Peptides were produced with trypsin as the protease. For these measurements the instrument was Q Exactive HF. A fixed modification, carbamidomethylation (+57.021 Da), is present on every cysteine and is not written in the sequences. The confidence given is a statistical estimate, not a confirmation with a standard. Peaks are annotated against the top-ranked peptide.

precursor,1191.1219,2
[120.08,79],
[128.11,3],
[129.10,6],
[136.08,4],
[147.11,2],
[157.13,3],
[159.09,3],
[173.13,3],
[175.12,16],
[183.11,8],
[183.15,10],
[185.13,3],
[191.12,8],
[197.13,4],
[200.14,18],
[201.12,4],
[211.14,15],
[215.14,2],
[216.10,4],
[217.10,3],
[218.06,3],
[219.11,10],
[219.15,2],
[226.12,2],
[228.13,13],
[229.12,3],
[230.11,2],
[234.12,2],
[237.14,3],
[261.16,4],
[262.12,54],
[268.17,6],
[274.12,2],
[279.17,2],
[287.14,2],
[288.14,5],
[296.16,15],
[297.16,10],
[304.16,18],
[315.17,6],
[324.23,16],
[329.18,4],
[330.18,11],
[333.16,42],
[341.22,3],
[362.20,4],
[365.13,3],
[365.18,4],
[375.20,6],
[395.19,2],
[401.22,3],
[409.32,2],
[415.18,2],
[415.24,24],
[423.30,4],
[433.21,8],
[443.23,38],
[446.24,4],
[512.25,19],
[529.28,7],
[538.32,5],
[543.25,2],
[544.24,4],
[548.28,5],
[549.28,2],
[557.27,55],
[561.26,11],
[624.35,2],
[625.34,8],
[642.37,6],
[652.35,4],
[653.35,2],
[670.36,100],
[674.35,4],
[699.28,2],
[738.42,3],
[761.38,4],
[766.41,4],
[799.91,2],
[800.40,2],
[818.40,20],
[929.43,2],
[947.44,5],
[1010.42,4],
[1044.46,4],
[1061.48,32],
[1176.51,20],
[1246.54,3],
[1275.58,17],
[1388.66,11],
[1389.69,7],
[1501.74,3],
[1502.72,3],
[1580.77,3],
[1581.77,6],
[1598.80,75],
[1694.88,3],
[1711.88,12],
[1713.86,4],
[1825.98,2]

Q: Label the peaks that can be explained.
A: 670.36 [b6], 120.08 [Imm-F], 1598.80 [y14], 557.27 [b5], 262.12 [int. FN], 333.16 [int. AFN], 443.23 [b4], 1061.48 [y9], 415.24 [a4], 1176.51 [y10], 818.40 [y7], 200.14 [int. NI-28], 304.16 [y2], 1275.58 [y11], 324.23 [int. ILP], 175.12 [y1], 211.14 [int. LP], 296.16 [b3], 228.13 [int. NI], 1711.88 [y15], 1388.66 [y12], 561.26 [y4], 183.15 [int. LP-28], 219.11 [int. AF], 191.12 [int. AF-28], 433.21 [y3], 529.28 [a5], 642.37 [a6], 375.20 [int. FNI], 1581.77 [y14-17], 268.17 [a3], 947.44 [y8], 538.32 [int. PLLVD], 761.38 [y6], 674.35 [y5], 544.24 [y4-17], 1044.46 [y9-17], 766.41 [b7-17], 446.24 [int. LAFN], 423.30 [int. PLLV], 329.18 [int. SIQ], 197.13 [a2], 341.22 [int. NIL], 157.13 [int. LA-28], 1694.88 [y15-17], 185.13 [int. LA], 287.14 [y2-17], 234.12 [int. FN-28], 543.25 [y4-18], 799.91 [y14^2], 929.43 [y8-18]

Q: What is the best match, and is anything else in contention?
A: [-17.0265]-QLAFNILPLLVDNEGSIQEER - 99%
Probable second peptide in the scan: VTNLTDYGCFVEIEEGVEGLVHVSEMDWTNK, charge 3, m/z 1190.89; its peaks: 147.11 [y1], 201.12 [b2], 261.16 [y2], 315.17 [b3], 362.20 [y3], 548.28 [y4], 1010.42 [y8]